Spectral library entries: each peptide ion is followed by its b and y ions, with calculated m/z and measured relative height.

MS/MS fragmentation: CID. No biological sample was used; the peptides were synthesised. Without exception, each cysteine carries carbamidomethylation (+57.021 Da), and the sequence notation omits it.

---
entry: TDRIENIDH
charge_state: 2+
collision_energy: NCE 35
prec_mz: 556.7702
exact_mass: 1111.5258
data:
- [156.077, 0.020, "y_1"]
- [271.104, 0.200, "y_2"]
- [373.183, 0.060, "b_3"]
- [384.188, 0.060, "y_3"]
- [448.733, 0.450, "y_7++"]
- [479.235, 0.010, "b_8++"]
- [486.267, 0.040, "b_4"]
- [498.231, 0.110, "y_4"]
- [506.246, 0.020, "y_8++"]
- [615.310, 0.150, "b_5"]
- [627.273, 0.040, "y_5"]
- [729.353, 0.110, "b_6"]
- [740.357, 0.060, "y_6"]
- [842.437, 0.340, "b_7"]
- [957.464, 1.000, "b_8"]

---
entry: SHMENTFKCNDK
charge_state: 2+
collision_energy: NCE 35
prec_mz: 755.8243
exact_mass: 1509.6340
data:
- [225.098, 0.220, "b_2"]
- [262.140, 0.040, "y_2"]
- [350.640, 0.010, "b_6++"]
- [356.139, 0.380, "b_3"]
- [376.183, 0.070, "y_3"]
- [485.181, 0.340, "b_4"]
- [513.737, 0.060, "y_8++"]
- [536.213, 0.430, "y_4"]
- [599.224, 0.140, "b_5"]
- [643.779, 0.260, "y_10++"]
- [664.308, 0.310, "y_5"]
- [682.772, 1.000, "b_11++"]
- [700.272, 0.150, "b_6"]
- [712.308, 0.380, "y_11++"]
- [811.377, 0.260, "y_6"]
- [847.340, 0.340, "b_7"]
- [912.424, 0.240, "y_7"]
- [975.435, 0.200, "b_8"]
- [1026.467, 0.400, "y_8"]
- [1155.510, 0.420, "y_9"]
- [1249.509, 0.160, "b_10"]
- [1286.550, 0.720, "y_10"]
- [1364.536, 0.170, "b_11"]

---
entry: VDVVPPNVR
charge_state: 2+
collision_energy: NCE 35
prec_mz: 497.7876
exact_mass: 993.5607
data:
- [215.103, 0.020, "b_2"]
- [291.672, 0.090, "y_5++"]
- [314.171, 0.220, "b_3"]
- [390.740, 0.060, "y_7++"]
- [413.239, 0.540, "b_4"]
- [485.283, 0.010, "y_4"]
- [582.336, 1.000, "y_5"]
- [681.404, 0.140, "y_6"]
- [780.473, 0.040, "y_7"]

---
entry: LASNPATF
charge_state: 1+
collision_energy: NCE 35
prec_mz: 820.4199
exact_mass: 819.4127
data:
- [267.134, 0.060, "y_2"]
- [386.203, 0.050, "b_4"]
- [435.224, 1.000, "y_4"]
- [483.256, 0.030, "b_5"]
- [549.267, 0.160, "y_5"]
- [554.293, 0.210, "b_6"]
- [636.299, 0.140, "y_6"]
- [655.341, 0.510, "b_7"]
- [707.336, 0.030, "y_7"]

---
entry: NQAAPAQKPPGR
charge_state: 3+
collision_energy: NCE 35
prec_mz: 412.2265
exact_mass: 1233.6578
data:
- [243.109, 0.200, "b_2"]
- [314.146, 0.040, "b_3"]
- [385.183, 0.020, "b_4"]
- [426.246, 0.300, "y_4"]
- [461.267, 0.220, "y_9++"]
- [496.785, 1.000, "y_10++"]

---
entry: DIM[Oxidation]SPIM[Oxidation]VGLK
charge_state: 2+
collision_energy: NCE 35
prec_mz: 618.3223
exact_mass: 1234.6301
data:
- [229.118, 0.040, "b_2"]
- [317.218, 0.060, "y_3"]
- [376.154, 0.180, "b_3"]
- [387.233, 0.020, "y_7++"]
- [416.287, 0.060, "y_4"]
- [463.186, 0.100, "b_4"]
- [504.267, 1.000, "y_9++"]
- [560.238, 0.060, "b_5"]
- [563.322, 0.040, "y_5"]
- [673.323, 0.020, "b_6"]
- [676.406, 0.010, "y_6"]
- [773.459, 0.280, "y_7"]
- [820.358, 0.040, "b_7"]
- [860.491, 0.490, "y_8"]
- [919.426, 0.050, "b_8"]
- [976.448, 0.030, "b_9"]
- [1007.526, 0.110, "y_9"]
- [1089.532, 0.070, "b_10"]

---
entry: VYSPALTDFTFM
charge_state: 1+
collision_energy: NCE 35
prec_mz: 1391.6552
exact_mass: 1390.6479
data:
- [518.261, 0.020, "b_5"]
- [545.243, 0.040, "y_4"]
- [631.345, 0.130, "b_6"]
- [660.270, 0.040, "y_5"]
- [732.393, 0.170, "b_7"]
- [761.317, 0.150, "y_6"]
- [847.420, 0.220, "b_8"]
- [874.401, 0.110, "y_7"]
- [945.439, 0.040, "y_8"]
- [994.488, 0.300, "b_9"]
- [1042.491, 0.760, "y_9"]
- [1095.536, 0.450, "b_10"]
- [1129.523, 0.570, "y_10"]
- [1242.604, 1.000, "b_11"]
- [1292.587, 0.010, "y_11"]

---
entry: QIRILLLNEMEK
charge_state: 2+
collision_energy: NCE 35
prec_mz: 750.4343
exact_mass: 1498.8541
data:
- [242.150, 0.026, "b_2"]
- [276.155, 0.184, "y_2"]
- [369.255, 0.053, "b_6++"]
- [382.186, 0.026, "y_6++"]
- [398.251, 0.158, "b_3"]
- [407.196, 0.474, "y_3"]
- [425.797, 0.053, "b_7++"]
- [438.728, 0.053, "y_7++"]
- [482.819, 0.184, "b_8++"]
- [511.335, 0.132, "b_4"]
- [536.238, 0.342, "y_4"]
- [547.340, 0.447, "b_9++"]
- [551.812, 0.026, "y_9++"]
- [612.860, 0.342, "b_10++"]
- [624.419, 0.500, "b_5"]
- [629.863, 0.158, "y_10++"]
- [650.281, 0.631, "y_5"]
- [677.382, 0.500, "b_11++"]
- [686.405, 0.421, "y_11++"]
- [737.503, 0.684, "b_6"]
- [763.365, 0.342, "y_6"]
- [850.587, 1.000, "b_7"]
- [876.450, 0.421, "y_7"]
- [964.630, 0.474, "b_8"]
- [989.534, 0.211, "y_8"]
- [1093.673, 0.947, "b_9"]
- [1102.618, 0.184, "y_9"]
- [1224.713, 0.842, "b_10"]
- [1258.719, 0.079, "y_10"]
- [1353.756, 0.947, "b_11"]
- [1371.803, 0.184, "y_11"]

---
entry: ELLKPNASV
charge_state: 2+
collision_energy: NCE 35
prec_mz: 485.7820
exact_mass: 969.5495
data:
- [205.118, 0.519, "y_2"]
- [242.660, 0.278, "b_4++"]
- [243.134, 0.389, "b_2"]
- [276.155, 0.093, "y_3"]
- [356.218, 0.204, "b_3"]
- [364.719, 0.185, "y_7++"]
- [383.727, 0.074, "b_7++"]
- [390.198, 0.056, "y_4"]
- [421.261, 0.204, "y_8++"]
- [427.243, 0.963, "b_8++"]
- [615.346, 1.000, "y_6"]
- [695.409, 0.037, "b_6"]
- [728.430, 0.500, "y_7"]
- [766.446, 0.204, "b_7"]
- [853.478, 0.259, "b_8"]

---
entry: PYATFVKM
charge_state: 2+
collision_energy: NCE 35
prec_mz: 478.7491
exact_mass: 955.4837
data:
- [150.058, 0.170, "y_1"]
- [261.123, 0.510, "b_2"]
- [262.649, 0.120, "y_4++"]
- [278.153, 0.330, "y_2"]
- [313.173, 0.100, "y_5++"]
- [332.160, 0.250, "b_3"]
- [348.691, 0.110, "y_6++"]
- [377.222, 0.140, "y_3"]
- [404.224, 0.360, "b_7++"]
- [430.223, 0.190, "y_7++"]
- [433.208, 0.300, "b_4"]
- [524.290, 0.090, "y_4"]
- [580.277, 0.220, "b_5"]
- [625.338, 0.250, "y_5"]
- [679.345, 0.840, "b_6"]
- [696.375, 1.000, "y_6"]
- [807.440, 0.250, "b_7"]
- [859.438, 0.240, "y_7"]

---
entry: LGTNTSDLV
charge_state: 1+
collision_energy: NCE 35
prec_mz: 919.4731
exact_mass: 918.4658
data:
- [386.203, 0.030, "b_4"]
- [487.251, 0.050, "b_5"]
- [534.277, 0.030, "y_5"]
- [574.283, 0.040, "b_6"]
- [648.320, 0.020, "y_6"]
- [689.310, 0.410, "b_7"]
- [749.368, 0.120, "y_7"]
- [802.394, 1.000, "b_8"]
- [806.389, 0.020, "y_8"]

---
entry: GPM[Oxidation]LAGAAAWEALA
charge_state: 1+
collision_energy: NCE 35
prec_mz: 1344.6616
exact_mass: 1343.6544
data:
- [486.238, 0.010, "b_5"]
- [543.260, 0.020, "b_6"]
- [614.297, 0.030, "b_7"]
- [685.334, 0.050, "b_8"]
- [756.371, 0.020, "b_9"]
- [802.409, 0.020, "y_8"]
- [942.450, 0.030, "b_10"]
- [1043.552, 0.030, "y_11"]
- [1071.493, 0.170, "b_11"]
- [1142.530, 0.070, "b_12"]
- [1190.587, 0.010, "y_12"]
- [1255.614, 1.000, "b_13"]
- [1287.640, 0.020, "y_13"]

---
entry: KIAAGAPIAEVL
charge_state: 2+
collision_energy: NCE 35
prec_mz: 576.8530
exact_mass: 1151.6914
data:
- [231.170, 0.060, "y_2"]
- [313.223, 0.020, "b_3"]
- [360.213, 0.010, "y_3"]
- [384.261, 0.040, "b_4"]
- [397.250, 0.020, "b_9++"]
- [431.250, 0.030, "y_4"]
- [441.282, 0.040, "b_5"]
- [461.771, 0.130, "b_10++"]
- [511.306, 1.000, "b_11++"]
- [512.319, 0.200, "b_6"]
- [544.334, 0.010, "y_5"]
- [641.387, 0.130, "y_6"]
- [712.424, 0.020, "y_7"]
- [722.456, 0.060, "b_8"]
- [769.445, 0.020, "y_8"]
- [793.493, 0.040, "b_9"]
- [840.483, 0.040, "y_9"]
- [911.520, 0.030, "y_10"]
- [922.536, 0.270, "b_10"]
- [1021.604, 0.040, "b_11"]

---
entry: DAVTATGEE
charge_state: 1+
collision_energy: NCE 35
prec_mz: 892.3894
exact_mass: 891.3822
data:
- [387.187, 0.020, "b_4"]
- [435.172, 0.210, "y_4"]
- [458.225, 0.090, "b_5"]
- [506.209, 0.210, "y_5"]
- [559.272, 0.350, "b_6"]
- [607.257, 0.480, "y_6"]
- [616.294, 0.170, "b_7"]
- [706.325, 0.140, "y_7"]
- [745.336, 1.000, "b_8"]
- [777.362, 0.020, "y_8"]